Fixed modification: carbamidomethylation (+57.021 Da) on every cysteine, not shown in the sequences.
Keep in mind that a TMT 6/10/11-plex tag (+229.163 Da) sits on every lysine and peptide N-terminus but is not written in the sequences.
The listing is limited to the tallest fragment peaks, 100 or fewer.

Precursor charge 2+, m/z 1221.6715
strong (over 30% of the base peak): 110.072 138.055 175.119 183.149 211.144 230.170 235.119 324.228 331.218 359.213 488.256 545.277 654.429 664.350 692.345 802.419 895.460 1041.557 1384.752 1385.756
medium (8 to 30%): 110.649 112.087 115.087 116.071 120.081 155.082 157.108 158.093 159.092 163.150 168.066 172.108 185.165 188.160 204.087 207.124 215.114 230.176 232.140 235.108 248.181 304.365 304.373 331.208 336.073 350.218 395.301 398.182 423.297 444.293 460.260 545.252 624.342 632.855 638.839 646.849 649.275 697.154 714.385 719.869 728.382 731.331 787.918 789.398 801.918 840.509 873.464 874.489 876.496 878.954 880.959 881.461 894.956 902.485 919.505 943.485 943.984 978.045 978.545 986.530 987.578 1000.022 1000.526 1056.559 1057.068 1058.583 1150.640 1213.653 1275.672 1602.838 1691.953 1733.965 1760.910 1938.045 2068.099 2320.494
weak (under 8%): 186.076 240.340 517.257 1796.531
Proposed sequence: EEGFPIRPHYFWPLLVGR
Estimated confidence: 0.99
Other candidates: -
Modified residues: only the fixed ones | Chemical formula: C116[13C]4H173N28[15N]O26 | Calculated monoisotopic mass: 2441.3211 Da | Mass error: +3.0 ppm | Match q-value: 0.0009 | Taxon: Homo sapiens
Ions assigned: {"175.12": "y1", "232.14": "y2", "331.21": "y3", "444.29": "y4", "654.43": "y6", "840.51": "y7", "987.58": "y8", "1150.64": "y9", "1384.75": "y11", "978.05": "y16++", "359.21": "b1", "488.26": "b2", "545.28": "b3", "692.35": "b4", "789.40": "b5", "902.49": "b6", "1058.58": "b7", "646.85": "b9++", "728.38": "b10++", "1602.84": "b11", "801.92": "b11++", "894.96": "b12++", "943.49": "b13++", "1000.02": "b14++", "1056.56": "b15++", "157.11": "y1-H2O", "158.09": "y1-NH3", "215.11": "y2-NH3", "1733.97": "y14-NH3", "1938.05": "y16-NH3", "1041.56": "b7-NH3", "1275.67": "b9-NH3", "719.87": "b10-NH3++", "331.22": "a1", "460.26": "a2", "664.35": "a4", "874.49": "a6", "183.15": "int. PI-CO", "207.12": "int. PH-CO", "211.14": "int. PI", "235.12": "int. PH", "324.23": "int. PLL", "398.18": "int. PHY", "423.30": "int. PLLV", "545.25": "int. PHYF", "731.33": "int. PHYFW", "110.07": "immonium H", "112.09": "immonium R-NH3", "120.08": "immonium F", "159.09": "immonium W", "230.17": "cleaved tag", "943.98": "b13++ 13C", "978.55": "y16++ 13C", "1000.53": "b14++ 13C", "1057.07": "b15++ 13C", "1385.76": "y11 13C"}

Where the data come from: Source organism: Homo sapiens. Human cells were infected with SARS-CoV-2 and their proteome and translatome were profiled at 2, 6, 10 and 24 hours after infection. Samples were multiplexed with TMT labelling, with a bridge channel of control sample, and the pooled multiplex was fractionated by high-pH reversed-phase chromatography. Sample conditions: run type: fraction series; material: cells; fraction: 8. Proteins were proteolysed with trypsin. Instrument = Q Exactive HF; fragmentation = HCD.